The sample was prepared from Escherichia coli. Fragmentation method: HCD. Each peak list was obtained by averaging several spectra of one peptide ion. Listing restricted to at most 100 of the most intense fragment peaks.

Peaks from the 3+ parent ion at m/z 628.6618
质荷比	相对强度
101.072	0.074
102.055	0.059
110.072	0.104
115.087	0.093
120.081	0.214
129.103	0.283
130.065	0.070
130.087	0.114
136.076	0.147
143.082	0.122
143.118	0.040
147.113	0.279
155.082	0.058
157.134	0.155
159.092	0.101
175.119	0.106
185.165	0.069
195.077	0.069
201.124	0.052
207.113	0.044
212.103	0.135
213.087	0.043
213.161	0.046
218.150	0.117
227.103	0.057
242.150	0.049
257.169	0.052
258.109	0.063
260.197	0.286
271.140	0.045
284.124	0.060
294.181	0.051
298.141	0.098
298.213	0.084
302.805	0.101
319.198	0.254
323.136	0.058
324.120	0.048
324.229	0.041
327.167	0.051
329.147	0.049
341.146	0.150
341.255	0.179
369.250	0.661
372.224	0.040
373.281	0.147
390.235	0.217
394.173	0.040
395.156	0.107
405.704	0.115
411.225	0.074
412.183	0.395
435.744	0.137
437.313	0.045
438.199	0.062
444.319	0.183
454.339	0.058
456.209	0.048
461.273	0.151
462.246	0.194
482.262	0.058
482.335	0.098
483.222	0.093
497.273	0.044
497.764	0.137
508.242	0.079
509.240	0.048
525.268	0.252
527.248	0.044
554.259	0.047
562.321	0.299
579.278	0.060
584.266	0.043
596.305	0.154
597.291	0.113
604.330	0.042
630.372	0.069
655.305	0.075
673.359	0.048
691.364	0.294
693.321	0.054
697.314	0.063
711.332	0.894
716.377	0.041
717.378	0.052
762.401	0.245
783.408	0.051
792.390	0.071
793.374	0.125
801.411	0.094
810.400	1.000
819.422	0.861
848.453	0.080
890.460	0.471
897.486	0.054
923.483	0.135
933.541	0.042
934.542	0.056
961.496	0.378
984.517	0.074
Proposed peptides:
1. NPEAIADVIAAGAETAATAK (prob. 99%)
Calculated mass: 1882.9636 Da
Explained intensity: 65%
Stretches of unproven order: N1-P2
Identified fragments: 102.055 imm. E, 115.087 internal AA-CO, 129.103 y(1)-H2O, 130.087 y(1)-NH3, 143.082 internal AA, 147.113 y(1), 185.165 internal VI-CO, 195.077 b(2)-NH3, 201.124 y(2)-NH3, 212.103 b(2), 213.161 internal VI, 218.150 y(2), 227.103 internal PE, 258.109 internal GAE, 271.140 internal AAGA, 298.141 internal PEA, 319.198 y(3), 323.136 b(3)-H2O, 324.120 b(3)-NH3, 329.147 internal AGAE, 341.146 b(3), 372.224 y(4)-H2O, 390.235 y(4), 394.173 b(4)-H2O, 395.156 b(4)-NH3, 411.225 internal PEAI, 412.183 b(4), 461.273 y(5), 482.262 internal PEAIA, 497.273 a(5), 508.242 b(5)-NH3, 509.240 b(5)-NH3 isotope, 525.268 b(5), 562.321 y(6), 579.278 b(6)-NH3, 596.305 b(6), 597.291 internal PEAIAD, 673.359 y(7)-H2O, 691.364 y(7), 693.321 b(7)-H2O, 711.332 b(7), 762.401 y(8), 792.390 b(8)-H2O, 793.374 b(8)-NH3, 801.411 y(9)-H2O, 810.400 b(8), 819.422 y(9), 890.460 y(10), 923.483 b(9), 961.496 y(11)